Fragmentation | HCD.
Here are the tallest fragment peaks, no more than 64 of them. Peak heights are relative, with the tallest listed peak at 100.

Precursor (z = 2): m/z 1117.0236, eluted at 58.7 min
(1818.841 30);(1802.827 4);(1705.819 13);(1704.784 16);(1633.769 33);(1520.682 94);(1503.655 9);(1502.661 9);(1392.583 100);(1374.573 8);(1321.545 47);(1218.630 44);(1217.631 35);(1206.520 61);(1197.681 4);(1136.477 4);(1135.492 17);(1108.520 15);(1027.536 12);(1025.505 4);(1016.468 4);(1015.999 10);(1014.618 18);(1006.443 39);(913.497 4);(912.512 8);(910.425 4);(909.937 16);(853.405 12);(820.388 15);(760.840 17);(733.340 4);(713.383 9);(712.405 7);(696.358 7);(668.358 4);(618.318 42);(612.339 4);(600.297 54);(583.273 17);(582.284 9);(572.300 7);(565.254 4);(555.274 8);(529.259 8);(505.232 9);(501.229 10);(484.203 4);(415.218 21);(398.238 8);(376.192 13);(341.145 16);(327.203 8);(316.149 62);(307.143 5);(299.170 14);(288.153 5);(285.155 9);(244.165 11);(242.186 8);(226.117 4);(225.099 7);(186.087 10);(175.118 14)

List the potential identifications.
SDLVNAIKADAEGESDLENSR, 0.90

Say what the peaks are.
y1 175.118
y3 376.192
y4 505.232
y5 618.318
y6 733.340
y7 820.388
y9 1006.443
y10 1135.492
y11 1206.520
y12 1321.545
y13 1392.583
y14 1520.682
y14++ 760.840
y15 1633.769
y16 1704.784
y17 1818.841
y17++ 909.937
y19++ 1015.999
b3 316.149
b4 415.218
b5 529.259
b6 600.297
b7 713.383
b9 912.512
b10 1027.536
y13-H2O 1374.573
y14-H2O 1502.661
y14-NH3 1503.655
b6-H2O 582.284
b6-NH3 583.273
b7-NH3 696.358
a3 288.153
a6 572.300
p-NH3++ 1108.520
int(NA) 186.087
int(IK) 242.186
int(VNA) 285.155
int(NAI) 299.170
int(LVN) 327.203
int(LVNA) 398.238

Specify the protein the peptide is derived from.
Talin-1 (TLN1, Q9Y490), residues 834 to 854.